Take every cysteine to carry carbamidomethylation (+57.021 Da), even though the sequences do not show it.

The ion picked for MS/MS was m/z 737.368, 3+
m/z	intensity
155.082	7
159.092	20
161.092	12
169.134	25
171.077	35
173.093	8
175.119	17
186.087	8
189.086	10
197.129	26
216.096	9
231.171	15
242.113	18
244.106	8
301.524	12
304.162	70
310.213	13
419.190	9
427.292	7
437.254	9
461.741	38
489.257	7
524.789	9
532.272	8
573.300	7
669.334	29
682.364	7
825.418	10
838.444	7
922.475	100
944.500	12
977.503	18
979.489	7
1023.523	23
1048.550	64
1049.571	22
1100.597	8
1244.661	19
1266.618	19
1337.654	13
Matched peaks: PG internal at 155.082, immonium W at 159.092, a2 at 161.092, b2-H2O at 171.077, TA internal at 173.093, y1 at 175.119, AN internal at 186.087, b2 at 189.086, NT internal at 216.096, b3-H2O at 242.113, GW internal at 244.106, y2 at 304.162, y3 at 419.190, y8²⁺ at 461.741, y4 at 532.272, y5 at 669.334, y7 at 825.418, y8 at 922.475, y9 at 1023.523, y11 at 1266.618, y12 at 1337.654
Proposed sequence: STANTEGVLAGWTPGVHLDER
Reliability: 0.99
Molecular formula: C95H148N28O33; Backbone bonds with an ion: 11 of 20; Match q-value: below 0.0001; Observed mass: 2209.082 Da; Order taken from the database: S1-T2, A3-L9, G11-W12, G15-V16

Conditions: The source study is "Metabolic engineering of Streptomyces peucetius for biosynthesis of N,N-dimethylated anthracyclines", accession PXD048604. Sample source (organism): Streptomyces peucetius subsp. caesius. Cleaved with trypsin. MS/MS on Q Exactive HF, fragmentation by HCD.